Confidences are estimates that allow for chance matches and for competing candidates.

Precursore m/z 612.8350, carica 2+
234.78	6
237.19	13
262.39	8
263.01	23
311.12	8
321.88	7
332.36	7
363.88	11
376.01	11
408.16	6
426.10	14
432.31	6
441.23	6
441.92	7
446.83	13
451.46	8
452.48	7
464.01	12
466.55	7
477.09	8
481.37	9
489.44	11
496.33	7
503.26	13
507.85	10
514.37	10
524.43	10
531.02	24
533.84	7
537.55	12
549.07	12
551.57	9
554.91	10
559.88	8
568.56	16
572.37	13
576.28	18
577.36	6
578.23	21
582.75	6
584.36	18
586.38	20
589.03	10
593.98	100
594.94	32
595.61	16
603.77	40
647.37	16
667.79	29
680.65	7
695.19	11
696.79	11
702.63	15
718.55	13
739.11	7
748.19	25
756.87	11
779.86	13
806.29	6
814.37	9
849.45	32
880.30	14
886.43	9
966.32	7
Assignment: YVLTTSQSGIR (prob. 0.99)
Formula: C53H89N15O18; Monoisotopic mass: 1223.6510 Da; Error: +3.6 ppm; Bonds covered: 6 of 10; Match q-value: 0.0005; Source protein: LysR family transcriptional regulator (C8U37_12821, A0A2T5I9I6); Position in protein: 200-210; Taxon: Trichococcus patagoniensis; Stretches of unproven order: Y1-V2, S6-Q7, G9-R11
Interpreted peaks:
432.31 → y4
748.19 → y7
849.45 → y8
263.01 → b2
376.01 → b3
477.09 → b4
578.23 → b5
880.30 → b8
647.37 → y6 or b6-H2O
603.77 → parent-H2O++

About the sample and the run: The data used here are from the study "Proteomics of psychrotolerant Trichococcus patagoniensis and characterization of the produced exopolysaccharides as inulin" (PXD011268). The biological source of the sample is Trichococcus patagoniensis. Proteolysis: trypsin. MS instrument: LTQ Orbitrap | fragmentation: CID. Expect fragment mass errors of up to 0.5 m/z.